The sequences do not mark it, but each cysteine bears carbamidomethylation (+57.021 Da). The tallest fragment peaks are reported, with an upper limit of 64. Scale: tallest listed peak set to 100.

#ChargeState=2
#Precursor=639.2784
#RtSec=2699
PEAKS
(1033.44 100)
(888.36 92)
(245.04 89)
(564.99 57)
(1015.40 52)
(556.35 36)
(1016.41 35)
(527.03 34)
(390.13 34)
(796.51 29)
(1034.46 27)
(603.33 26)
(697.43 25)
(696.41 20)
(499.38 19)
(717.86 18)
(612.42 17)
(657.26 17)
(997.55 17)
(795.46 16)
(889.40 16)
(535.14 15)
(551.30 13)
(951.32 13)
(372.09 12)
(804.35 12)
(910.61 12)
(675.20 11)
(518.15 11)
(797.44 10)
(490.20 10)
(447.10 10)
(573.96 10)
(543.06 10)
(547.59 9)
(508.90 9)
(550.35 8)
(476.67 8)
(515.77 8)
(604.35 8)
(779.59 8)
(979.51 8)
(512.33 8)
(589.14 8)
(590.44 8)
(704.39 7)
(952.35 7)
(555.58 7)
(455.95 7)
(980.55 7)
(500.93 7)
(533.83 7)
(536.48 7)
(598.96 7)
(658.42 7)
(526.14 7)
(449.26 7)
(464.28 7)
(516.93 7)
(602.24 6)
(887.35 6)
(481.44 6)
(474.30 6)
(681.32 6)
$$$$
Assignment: SSNTPSTETQPE
Confidence: high
Elemental formula: C50H80N14O25; Mass error: +0.3 ppm; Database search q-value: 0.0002; From protein: Polyadenylate-binding protein, cytoplasmic and nuclear (pab1, P31209); Neutral mass: 1276.542 Da
Peak identities: 245.04 y2; 372.09 b4-H2O; 390.13 b4; 474.30 y4; 603.33 y5; 604.35 y5 13C; 657.26 b7-H2O; 658.42 b7-H2O 13C; 675.20 b7; 704.39 y6; 804.35 b8; 887.35 b9-H2O; 888.36 y8; 889.40 y8 13C; 1015.40 b10-H2O; 1016.41 b10-H2O 13C; 1033.44 b10; 1034.46 b10 13C

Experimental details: The material is from Schizosaccharomyces pombe OY26. Recorded for this sample: strain: oy26; material: whole cell lysate; extract: in-gel digest with GluC. Protease for the digest: Glu-C. Peptides were fragmented with CID and the spectra were recorded on LTQ Orbitrap Elite. Fragments were measured at unit resolution, so match them within 0.5 m/z.